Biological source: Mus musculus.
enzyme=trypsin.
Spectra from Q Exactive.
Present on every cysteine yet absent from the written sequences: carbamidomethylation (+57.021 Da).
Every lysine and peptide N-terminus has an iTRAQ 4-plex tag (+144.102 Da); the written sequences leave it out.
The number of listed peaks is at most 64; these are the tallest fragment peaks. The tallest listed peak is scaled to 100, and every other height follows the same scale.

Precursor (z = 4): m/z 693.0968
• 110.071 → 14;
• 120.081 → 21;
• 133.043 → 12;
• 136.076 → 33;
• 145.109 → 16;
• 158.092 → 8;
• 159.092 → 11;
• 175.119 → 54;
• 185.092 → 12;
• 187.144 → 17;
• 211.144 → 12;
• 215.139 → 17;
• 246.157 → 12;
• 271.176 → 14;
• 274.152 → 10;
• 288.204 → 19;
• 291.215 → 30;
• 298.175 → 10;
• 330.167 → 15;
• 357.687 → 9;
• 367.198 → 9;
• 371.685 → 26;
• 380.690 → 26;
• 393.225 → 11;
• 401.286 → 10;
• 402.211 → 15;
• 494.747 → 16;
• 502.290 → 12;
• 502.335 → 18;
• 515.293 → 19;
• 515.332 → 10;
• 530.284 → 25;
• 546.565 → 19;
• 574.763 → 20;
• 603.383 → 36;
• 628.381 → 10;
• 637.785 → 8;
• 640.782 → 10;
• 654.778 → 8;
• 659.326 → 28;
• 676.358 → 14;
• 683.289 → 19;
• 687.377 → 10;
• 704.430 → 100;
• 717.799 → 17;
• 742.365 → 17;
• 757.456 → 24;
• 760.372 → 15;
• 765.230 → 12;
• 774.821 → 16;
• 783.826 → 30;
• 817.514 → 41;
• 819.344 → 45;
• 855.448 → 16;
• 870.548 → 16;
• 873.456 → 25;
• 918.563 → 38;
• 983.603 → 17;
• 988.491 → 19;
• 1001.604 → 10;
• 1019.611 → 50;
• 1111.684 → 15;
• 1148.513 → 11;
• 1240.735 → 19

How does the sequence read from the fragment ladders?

The neutral mass of the precursor (m/z 693.0968, 4+) is 2768.358 Da.

Reading the y ions from the C-terminus, with water plus a proton (19.018) as the start:
y1 175.119: +156.101 = R
y2 288.204: +113.085 = L/I
y3 401.286: +113.082 = L/I
y4 502.335: +101.049 = T
y5 603.383: +101.048 = T
y6 704.430: +101.047 = T
y7 817.514: +113.084 = L/I
y8 918.563: +101.049 = T
y9 1019.611: +101.048 = T
Mass difference, last y ion to MH+: 1749.75 = a stretch that the mass alone does not identify

b ladder as read from the N-terminus, with a proton (1.007) as the base:
b1 246.157: +245.150 = T with the terminal +144.10
b2 393.225: +147.068 = F
b3 530.284: +137.059 = H
b4 659.326: +129.042 = E
b5 760.372: +101.046 = T
b6 873.456: +113.084 = L/I
b7 988.491: +115.035 = a mass that would fit D
b8 1148.513: +160.022 = C(+57.02)

The complement of y 1019.611 lies 602.25 from b 1148.513: a stretch that the mass alone does not identify

Combined: TFHETL(115.035 Da)C(602.25 Da)TTLTTTLLR. These steps give only the mass of each gap. Mass does not tell L from I, so L stands for either.

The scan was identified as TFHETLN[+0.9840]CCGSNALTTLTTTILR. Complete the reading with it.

N[+0.9840] accounts for the 115.035 gap (calc. 115.027).
C[+57.0215]GSNAL accounts for the 602.25 gap (calc. 602.248).
Total: 2768.360 Da calculated, 2768.358 Da from the precursor.

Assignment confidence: very high
Peak annotations: 175.119 (y1) | 288.204 (y2) | 401.286 (y3) | 502.335 (y4) | 603.383 (y5) | 704.430 (y6) | 817.514 (y7) | 918.563 (y8) | 1019.611 (y9) | 246.157 (b1) | 393.225 (b2) | 530.284 (b3) | 659.326 (b4) | 330.167 (b4(2+)) | 760.372 (b5) | 380.690 (b5(2+)) | 873.456 (b6) | 988.491 (b7) | 494.747 (b7(2+)) | 1148.513 (b8) | 574.763 (b8(2+)) | 654.778 (b9(2+)) | 683.289 (b10(2+)) | 783.826 (b12(2+)) | 819.344 (b13(2+)) | 158.092 (y1-NH3) | 271.176 (y2-NH3) | 1001.604 (y9-H2O) | 742.365 (b5-H2O) | 371.685 (b5-H2O(2+)) | 855.448 (b6-H2O) | 717.799 (b11-H2O(2+)) | 774.821 (b12-H2O(2+)) | 502.290 (a3) | 187.144 (internal-TL-CO) | 215.139 (internal-TL) | 110.071 (immonium H) | 120.081 (immonium F) | 133.043 (immonium C(cam)) | 145.109 (cleaved tag)